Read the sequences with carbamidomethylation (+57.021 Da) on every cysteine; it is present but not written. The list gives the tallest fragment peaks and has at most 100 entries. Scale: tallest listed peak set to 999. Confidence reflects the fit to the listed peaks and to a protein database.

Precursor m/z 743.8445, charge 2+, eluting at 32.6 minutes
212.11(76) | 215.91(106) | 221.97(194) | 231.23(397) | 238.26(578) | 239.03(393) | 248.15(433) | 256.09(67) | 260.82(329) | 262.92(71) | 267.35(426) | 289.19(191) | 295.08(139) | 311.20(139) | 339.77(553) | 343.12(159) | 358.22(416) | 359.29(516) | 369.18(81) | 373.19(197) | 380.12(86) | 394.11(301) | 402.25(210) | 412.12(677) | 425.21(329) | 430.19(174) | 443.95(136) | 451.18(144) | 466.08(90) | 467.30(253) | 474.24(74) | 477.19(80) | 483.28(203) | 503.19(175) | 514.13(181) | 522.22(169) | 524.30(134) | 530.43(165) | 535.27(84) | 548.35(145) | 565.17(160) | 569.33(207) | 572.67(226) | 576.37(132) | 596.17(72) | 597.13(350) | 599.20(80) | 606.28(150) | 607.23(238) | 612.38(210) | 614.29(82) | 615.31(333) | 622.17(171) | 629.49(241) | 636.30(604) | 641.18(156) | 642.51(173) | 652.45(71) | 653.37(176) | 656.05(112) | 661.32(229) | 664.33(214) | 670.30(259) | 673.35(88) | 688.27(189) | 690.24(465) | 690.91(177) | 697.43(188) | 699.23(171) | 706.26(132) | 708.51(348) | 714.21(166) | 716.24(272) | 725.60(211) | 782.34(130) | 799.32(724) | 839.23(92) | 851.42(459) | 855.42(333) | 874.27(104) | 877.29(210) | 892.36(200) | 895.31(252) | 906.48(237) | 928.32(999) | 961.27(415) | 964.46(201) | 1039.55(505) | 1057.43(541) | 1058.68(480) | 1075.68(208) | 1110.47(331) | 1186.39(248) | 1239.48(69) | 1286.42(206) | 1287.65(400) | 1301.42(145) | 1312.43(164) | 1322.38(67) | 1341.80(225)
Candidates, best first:
  EATKEEYMEQTK (0.99)
Modified residues: none
Intensity explained: 23%
Backbone bonds with an ion: 5 of 11
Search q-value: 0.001
Species: Leishmania donovani
Peak labels: 248.15 [y2] | 402.25 [a4] | 412.12 [b4-H2O] | 430.19 [b4] | 636.30 [y5] | 670.30 [b6-H2O] | 688.27 [b6] | 782.34 [y6-NH3] | 799.32 [y6] | 851.42 [b7] | 928.32 [y7] | 964.46 [b8-H2O] | 1057.43 [y8] | 1239.48 [b10]

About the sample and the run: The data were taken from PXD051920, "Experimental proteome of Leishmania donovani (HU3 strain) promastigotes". The specimen is from Leishmania donovani. Conditions of this sample: strain: HU3; material: promastigote cells; time: mid-logarithmic growth phase; medium: RPMI with 10% fetal bovine serum and hemin. The peptides result from digestion with trypsin. MS instrument: LTQ Orbitrap Velos. Expect fragment mass errors of up to 0.5 m/z.